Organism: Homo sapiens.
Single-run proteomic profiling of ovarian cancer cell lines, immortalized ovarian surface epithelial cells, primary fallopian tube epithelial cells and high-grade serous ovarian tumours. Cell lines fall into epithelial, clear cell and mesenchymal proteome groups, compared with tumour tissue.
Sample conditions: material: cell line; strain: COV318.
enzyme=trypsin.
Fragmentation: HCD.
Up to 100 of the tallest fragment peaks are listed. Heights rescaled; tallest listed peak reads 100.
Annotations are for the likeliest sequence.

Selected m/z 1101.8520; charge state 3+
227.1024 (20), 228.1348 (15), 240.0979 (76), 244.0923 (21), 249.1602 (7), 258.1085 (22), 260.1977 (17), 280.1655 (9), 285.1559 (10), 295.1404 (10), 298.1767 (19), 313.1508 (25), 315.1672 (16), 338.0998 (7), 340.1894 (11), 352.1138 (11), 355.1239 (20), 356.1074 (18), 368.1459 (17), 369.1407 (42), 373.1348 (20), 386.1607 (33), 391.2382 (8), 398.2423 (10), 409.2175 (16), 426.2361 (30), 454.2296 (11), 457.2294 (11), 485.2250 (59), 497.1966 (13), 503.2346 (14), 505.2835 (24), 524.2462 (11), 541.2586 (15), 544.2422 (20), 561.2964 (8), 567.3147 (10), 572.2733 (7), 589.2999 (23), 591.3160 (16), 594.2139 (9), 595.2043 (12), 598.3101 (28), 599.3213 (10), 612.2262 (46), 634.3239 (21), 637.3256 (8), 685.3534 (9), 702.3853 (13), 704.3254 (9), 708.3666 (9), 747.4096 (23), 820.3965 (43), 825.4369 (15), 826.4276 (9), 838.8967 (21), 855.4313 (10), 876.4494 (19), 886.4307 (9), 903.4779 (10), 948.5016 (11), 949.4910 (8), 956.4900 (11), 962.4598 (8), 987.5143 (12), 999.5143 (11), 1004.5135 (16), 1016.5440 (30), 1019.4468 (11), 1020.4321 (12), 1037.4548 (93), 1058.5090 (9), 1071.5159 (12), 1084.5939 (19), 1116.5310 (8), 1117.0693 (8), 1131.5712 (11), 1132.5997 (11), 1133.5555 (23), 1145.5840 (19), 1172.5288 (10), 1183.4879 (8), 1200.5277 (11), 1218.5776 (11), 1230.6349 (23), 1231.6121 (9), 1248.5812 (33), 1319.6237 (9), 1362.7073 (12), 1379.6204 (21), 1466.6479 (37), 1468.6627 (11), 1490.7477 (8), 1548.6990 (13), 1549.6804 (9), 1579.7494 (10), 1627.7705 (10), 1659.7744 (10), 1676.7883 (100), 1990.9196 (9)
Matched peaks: 1676.7883 (y14), 1037.4548 (b9), 240.0979 (b2), 612.2262 (b5), 369.1407 (b3), 1466.6479 (y12), 1248.5812 (y10), 426.2361 (internal-PTNL), 313.1508 (internal-PTN), 505.2835 (y4), 1133.5555 (y9), 589.2999 (internal-PTNLY), 747.4096 (y6), 258.1085 (internal-QE), 634.3239 (y5), 244.0923 (internal-QD), 838.8967 (y14^2), 1379.6204 (y11), 355.1239 (internal-EQD-H2O), 373.1348 (internal-EQD), 544.2422 (internal-PISMD), 876.4494 (y7), 298.1767 (internal-PIS), 260.1977 (y2), 315.1672 (internal-ISN), 1004.5135 (y8), 228.1348 (internal-NL), 702.3853 (internal-PTNLYI), 497.1966 (b4), 595.2043 (b5-NH3), 1020.4321 (b9-NH3), 352.1138 (b3-NH3), 1200.5277 (b10), 1019.4468 (b9-H2O), 1659.7744 (y14-NH3), 1579.7494 (y13), 295.1404 (internal-PTN-H2O), 1172.5288 (a10), 1627.7705 (b14), 886.4307 (y15-H2O^2), 280.1655 (internal-PIS-H2O), 594.2139 (b5-H2O), 1116.5310 (y9-NH3), 1183.4879 (b10-NH3), 391.2382 (y3)
Call: (pyro)-QQEQDPTNLYISNLPISMDEQELENMLK (toss-up, 50%); (pyro)-QQEQDPTNLYISNLPLSMDEQELENMLK (toss-up, 50%)
Leucine and isoleucine cannot be told apart here.
Precursor neutral mass: 3302.534 Da